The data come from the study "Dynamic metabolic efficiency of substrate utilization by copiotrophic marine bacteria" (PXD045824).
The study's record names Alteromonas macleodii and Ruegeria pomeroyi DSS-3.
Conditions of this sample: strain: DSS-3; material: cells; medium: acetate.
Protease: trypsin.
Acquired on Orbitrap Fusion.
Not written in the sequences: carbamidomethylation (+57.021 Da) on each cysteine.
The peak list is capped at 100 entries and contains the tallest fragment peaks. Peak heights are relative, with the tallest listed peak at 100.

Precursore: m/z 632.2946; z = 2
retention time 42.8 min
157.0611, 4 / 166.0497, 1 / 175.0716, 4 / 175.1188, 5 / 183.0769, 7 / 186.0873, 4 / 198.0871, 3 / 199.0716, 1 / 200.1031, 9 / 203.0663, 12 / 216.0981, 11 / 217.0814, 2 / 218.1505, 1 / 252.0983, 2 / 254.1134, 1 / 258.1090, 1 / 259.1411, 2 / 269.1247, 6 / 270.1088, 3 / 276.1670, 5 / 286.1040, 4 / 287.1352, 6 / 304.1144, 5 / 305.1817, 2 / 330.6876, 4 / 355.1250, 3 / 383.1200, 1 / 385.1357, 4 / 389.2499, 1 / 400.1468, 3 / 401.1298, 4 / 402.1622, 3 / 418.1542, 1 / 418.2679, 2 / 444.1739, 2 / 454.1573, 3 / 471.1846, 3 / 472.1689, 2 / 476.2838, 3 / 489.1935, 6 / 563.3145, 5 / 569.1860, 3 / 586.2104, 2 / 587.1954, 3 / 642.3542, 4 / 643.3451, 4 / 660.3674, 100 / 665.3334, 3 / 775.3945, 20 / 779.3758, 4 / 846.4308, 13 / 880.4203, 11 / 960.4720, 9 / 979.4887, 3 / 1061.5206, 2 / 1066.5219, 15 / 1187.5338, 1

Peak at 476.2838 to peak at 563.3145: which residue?
The spacing of 87.0307 matches serine (S), whose residue mass is 87.0320.

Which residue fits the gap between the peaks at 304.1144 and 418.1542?
The observed gap, 114.0398, agrees with the residue mass of asparagine (N), 114.0429.

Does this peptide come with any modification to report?
No modification to report.

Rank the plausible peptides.
1) SDTNADPSSITR 99%

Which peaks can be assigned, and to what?
175.07 a2 | 175.12 y1 | 186.09 int NA | 198.09 int TN-H2O | 199.07 int DT-H2O | 203.07 b2 | 216.10 int TN | 217.08 int DT | 259.14 y2-NH3 | 269.12 int TNA-H2O | 276.17 y2 | 286.10 b3-H2O | 287.14 int TNA | 304.11 b3 | 330.69 y6(2+) | 389.25 y3 | 400.15 b4-H2O | 401.13 b4-NH3 | 402.16 int DTNA | 418.15 b4 | 471.18 b5-H2O | 472.17 b5-NH3 | 476.28 y4 | 489.19 b5 | 563.31 y5 | 586.21 b6-H2O | 587.20 b6-NH3 | 642.35 y6-H2O | 643.35 y6-NH3 | 660.37 y6 | 775.39 y7 | 846.43 y8 | 960.47 y9 | 1061.52 y10

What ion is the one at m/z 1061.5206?
The peak at m/z 1061.5206 comes from y10, that is, the last 10 residues (TNADPSSITR), charge 1+.